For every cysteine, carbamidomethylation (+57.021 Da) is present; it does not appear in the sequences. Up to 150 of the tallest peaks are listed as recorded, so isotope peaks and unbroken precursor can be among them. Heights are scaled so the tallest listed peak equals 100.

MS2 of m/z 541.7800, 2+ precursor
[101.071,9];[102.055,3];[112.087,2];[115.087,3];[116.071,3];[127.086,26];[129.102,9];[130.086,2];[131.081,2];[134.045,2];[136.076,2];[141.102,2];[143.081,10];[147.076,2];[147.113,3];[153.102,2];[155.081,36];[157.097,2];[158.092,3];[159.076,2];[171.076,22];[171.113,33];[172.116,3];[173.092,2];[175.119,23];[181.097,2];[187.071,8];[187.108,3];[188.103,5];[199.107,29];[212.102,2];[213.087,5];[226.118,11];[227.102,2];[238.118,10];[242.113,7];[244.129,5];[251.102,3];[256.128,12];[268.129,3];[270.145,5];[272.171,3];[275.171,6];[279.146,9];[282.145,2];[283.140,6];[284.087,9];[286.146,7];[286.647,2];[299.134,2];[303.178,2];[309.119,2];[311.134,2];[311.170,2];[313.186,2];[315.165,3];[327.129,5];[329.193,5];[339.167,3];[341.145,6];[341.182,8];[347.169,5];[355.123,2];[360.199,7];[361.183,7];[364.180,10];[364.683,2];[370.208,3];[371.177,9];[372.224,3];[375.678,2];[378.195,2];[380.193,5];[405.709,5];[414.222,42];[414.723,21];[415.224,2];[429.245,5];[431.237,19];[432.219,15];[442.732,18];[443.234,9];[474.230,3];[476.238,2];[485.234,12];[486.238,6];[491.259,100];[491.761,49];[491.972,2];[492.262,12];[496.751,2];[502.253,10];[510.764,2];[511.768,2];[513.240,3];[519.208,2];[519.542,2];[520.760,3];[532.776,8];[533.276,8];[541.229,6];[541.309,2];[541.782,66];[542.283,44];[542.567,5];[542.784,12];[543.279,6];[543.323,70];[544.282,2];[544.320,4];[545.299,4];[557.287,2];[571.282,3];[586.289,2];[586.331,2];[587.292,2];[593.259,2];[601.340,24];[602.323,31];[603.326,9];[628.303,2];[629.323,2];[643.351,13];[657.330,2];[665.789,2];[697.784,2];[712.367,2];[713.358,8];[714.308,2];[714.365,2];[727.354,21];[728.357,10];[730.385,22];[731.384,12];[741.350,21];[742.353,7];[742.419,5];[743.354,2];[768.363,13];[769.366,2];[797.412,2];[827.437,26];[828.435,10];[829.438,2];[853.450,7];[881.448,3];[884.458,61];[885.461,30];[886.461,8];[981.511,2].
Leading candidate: TPGPQ(+0.98)GIAGQR, 0.95
Formula: C45H75N15O16; Error: -5.7 ppm; Backbone bonds with an ion: 10 of 10; From protein: Collagen alpha-1(I) chain (COL1A1, P02452); Taxon: Homo sapiens; Precursor neutral mass: 1081.545 Da
Ions assigned: y(1) at 175.119; y(2) at 303.178; y(3) at 360.199; y(4) at 431.237; y(5) at 544.320; y(6) at 601.340; y(7) at 730.385; y(8) at 827.437; y(8)^2+ at 414.222; y(9) at 884.458; y(9)^2+ at 442.732; y(10) at 981.511; y(10)^2+ at 491.259; b(2) at 199.107; b(3) at 256.128; y(1)-17 at 158.092; y(7)-17 at 713.358; y(8)-17^2+ at 405.709; b(2)-18 at 181.097; b(3)-18 at 238.118; a(2) at 171.113; precursor-18^2+ at 532.776; precursor^2+ at 541.782; internal PG-28 at 127.086; internal PG at 155.081; internal Q(+0.98)G-28 at 159.076; internal Q(+0.98)G at 187.071; internal PQ(+0.98) at 227.102; internal GPQ(+0.98)G at 341.145; internal IAGQ at 370.208; imm. Q at 101.071; imm. R-17 at 112.087; a(2) 13C at 172.116; y(8)^2+ 13C at 414.723; y(8)^2+ 13C2 at 415.224; y(9)^2+ 13C at 443.234; y(10)^2+ 13C at 491.761; y(10)^2+ 13C2 at 492.262; precursor-18^2+ 13C at 533.276; precursor^2+ 13C at 542.283; precursor^2+ 13C2 at 542.784; y(7)-17 13C at 714.365; y(7) 13C at 731.384; y(8) 13C at 828.435; y(8) 13C2 at 829.438; y(9) 13C at 885.461; y(9) 13C2 at 886.461

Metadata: The sample was prepared from Homo sapiens. Archaeological human dental calculus was analysed by shotgun proteomics to detect the milk protein beta-lactoglobulin as a marker of dairy consumption. Samples come from diverse historic populations, and were analysed at several laboratories. Experimental condition: material: archaeological dental calculus. How were the ions fragmented? By HCD.